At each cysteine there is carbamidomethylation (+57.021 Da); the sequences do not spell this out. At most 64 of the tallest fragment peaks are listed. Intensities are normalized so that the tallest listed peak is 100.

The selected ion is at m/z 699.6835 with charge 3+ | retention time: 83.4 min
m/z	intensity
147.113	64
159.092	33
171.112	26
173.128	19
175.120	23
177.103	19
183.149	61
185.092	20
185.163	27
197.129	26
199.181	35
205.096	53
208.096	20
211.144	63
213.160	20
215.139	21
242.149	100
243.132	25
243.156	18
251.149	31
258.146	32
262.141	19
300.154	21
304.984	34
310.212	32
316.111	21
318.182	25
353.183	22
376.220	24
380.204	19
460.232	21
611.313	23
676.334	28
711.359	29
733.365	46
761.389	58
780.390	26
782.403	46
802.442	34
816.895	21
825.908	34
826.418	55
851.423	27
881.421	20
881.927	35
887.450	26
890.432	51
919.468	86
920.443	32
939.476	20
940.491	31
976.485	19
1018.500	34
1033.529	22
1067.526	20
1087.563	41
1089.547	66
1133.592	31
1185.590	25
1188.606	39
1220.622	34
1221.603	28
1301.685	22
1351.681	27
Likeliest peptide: FGIEEGLMSTIHAYTATQK (0.99)
Mods: none
Matched intensity: 37%
Bond coverage: 12 of 18
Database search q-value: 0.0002
Residues the ladder does not order: F1-G2, G6-L7, T10-I11, Y14-T15, T17-Q18
Annotated peaks:
147.113	64	y1
159.092	33	?
171.112	26	?
173.128	19	?
175.120	23	?
177.103	19	a2
183.149	61	?
185.092	20	?
185.163	27	?
197.129	26	?
199.181	35	?
205.096	53	b2
208.096	20	?
211.144	63	?
213.160	20	?
215.139	21	?
242.149	100	?
243.132	25	?
243.156	18	?
251.149	31	?
258.146	32	y2-NH3
262.141	19	?
300.154	21	internal GIE
304.984	34	?
310.212	32	?
316.111	21	internal EEG
318.182	25	b3
353.183	22	?
376.220	24	y3
380.204	19	?
460.232	21	y8²⁺
611.313	23	?
676.334	28	y12²⁺
711.359	29	y6
733.365	46	?
761.389	58	y14²⁺
780.390	26	?
782.403	46	y7
802.442	34	?
816.895	21	b15-H2O²⁺
825.908	34	b15²⁺
826.418	55	?
851.423	27	?
881.421	20	y16-H2O²⁺
881.927	35	y16-NH3²⁺
887.450	26	?
890.432	51	y16²⁺
919.468	86	y8
920.443	32	?
939.476	20	?
940.491	31	?
976.485	19	?
1018.500	34	?
1033.529	22	?
1067.526	20	?
1087.563	41	?
1089.547	66	?
1133.592	31	y10
1185.590	25	?
1188.606	39	?
1220.622	34	y11
1221.603	28	?
1301.685	22	?
1351.681	27	y12

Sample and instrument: Proteins were digested with trypsin. Spectra were acquired by HCD fragmentation; the instrument was Q Exactive HF-X.